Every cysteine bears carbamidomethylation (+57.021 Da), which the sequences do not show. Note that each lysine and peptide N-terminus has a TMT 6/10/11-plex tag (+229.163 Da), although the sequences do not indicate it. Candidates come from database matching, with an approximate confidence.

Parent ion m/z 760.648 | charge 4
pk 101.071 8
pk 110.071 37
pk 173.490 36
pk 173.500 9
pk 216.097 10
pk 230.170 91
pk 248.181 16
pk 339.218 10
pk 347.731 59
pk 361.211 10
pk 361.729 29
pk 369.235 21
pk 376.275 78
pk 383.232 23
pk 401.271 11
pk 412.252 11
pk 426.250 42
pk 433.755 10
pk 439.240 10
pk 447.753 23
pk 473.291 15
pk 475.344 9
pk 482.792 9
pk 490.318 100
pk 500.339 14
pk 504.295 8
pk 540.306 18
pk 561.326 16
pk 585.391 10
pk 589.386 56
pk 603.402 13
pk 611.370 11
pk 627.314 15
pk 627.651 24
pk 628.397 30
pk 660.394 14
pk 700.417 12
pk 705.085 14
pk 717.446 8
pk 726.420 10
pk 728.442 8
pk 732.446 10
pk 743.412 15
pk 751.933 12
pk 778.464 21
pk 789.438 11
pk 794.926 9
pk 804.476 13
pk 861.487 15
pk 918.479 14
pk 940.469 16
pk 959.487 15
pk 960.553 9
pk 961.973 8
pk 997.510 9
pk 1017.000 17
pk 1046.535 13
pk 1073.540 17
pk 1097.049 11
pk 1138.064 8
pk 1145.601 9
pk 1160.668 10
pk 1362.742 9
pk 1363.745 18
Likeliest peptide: R[Deamidated]VQHELEEAEERADIAESQVNK
Assignment confidence: low
Could also be: RVQ[Deamidated]HELEEAEERADIAESQVNK (very low); RVQHELEEAEER[Deamidated]ADIAESQVNK (very low)
Observed mass: 3038.563 Da
Peak identities (best match): imm. Q = 101.071, imm. H = 110.071, whole tag = 230.170, y1 = 376.275, y2-NH3 = 473.291, y2 = 490.318, y3 = 589.386, y4-NH3 = 700.417, y4 = 717.446, y12(2+) = 794.926, y5 = 804.476, y15(2+) = 959.487, b14(2+) = 961.973

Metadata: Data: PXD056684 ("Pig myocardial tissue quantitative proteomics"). Material from Sus scrofa domesticus was analysed. Sample conditions: strain: Large White; material: myocardial tissue. Cleaved with trypsin. MS instrument: Orbitrap Fusion | fragmentation: HCD.